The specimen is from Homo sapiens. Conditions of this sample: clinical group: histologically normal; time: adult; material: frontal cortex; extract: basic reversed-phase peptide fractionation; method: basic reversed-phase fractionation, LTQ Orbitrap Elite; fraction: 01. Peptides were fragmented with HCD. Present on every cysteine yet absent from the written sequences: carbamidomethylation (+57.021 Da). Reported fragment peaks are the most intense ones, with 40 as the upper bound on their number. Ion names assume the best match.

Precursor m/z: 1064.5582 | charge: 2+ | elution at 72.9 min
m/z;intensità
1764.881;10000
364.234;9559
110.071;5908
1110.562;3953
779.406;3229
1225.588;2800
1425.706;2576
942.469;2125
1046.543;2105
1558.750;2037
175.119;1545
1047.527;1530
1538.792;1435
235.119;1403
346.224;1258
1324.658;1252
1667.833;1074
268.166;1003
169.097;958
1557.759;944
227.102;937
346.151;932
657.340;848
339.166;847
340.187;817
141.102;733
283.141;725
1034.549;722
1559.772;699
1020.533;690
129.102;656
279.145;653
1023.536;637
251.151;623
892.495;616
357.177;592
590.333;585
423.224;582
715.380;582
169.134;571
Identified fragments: {"immonium H": 110.071, "int. PA-CO": 141.102, "int. PA": 169.097, "y1": 175.119, "int. PE": 227.102, "int. HP": 235.119, "int. LH": 251.151, "int. PEL": 340.187, "b3-H2O": 346.224, "b3": 364.234, "b5": 590.333, "y7": 779.406, "y8": 892.495, "y17-H2O++": 942.469, "y9": 1023.536, "y10": 1110.562, "y11": 1225.588, "y12": 1324.658, "y13": 1425.706, "y14": 1538.792, "y15": 1667.833, "y16": 1764.881}
Candidates, best first:
1. ILHPELTVDSMIPAYATTR: confident, 99%
PTMs: none; Formula: C95H154N24O29S; Calculated mass: 2127.1034 Da; Precursor mass error: -0.7 ppm; Backbone bonds with an ion: 11 of 18; Source protein: Ganglioside-induced differentiation-associated protein 1 (GDAP1, Q8TB36); Position in protein: 141-159; Taxon: Homo sapiens; Observed mass: 2127.102 Da; Order not shown by the fragments: I1-H3, P13-T18